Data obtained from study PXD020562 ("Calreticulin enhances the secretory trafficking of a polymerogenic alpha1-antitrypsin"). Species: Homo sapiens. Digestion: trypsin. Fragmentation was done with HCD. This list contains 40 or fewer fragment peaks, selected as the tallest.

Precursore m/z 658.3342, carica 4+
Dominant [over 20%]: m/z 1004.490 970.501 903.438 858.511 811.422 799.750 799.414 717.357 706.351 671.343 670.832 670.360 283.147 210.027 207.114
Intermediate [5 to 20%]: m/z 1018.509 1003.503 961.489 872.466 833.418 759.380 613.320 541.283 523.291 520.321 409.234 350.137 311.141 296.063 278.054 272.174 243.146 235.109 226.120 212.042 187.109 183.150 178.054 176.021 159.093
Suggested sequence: no confident match
Neutral mass: 2629.308 Da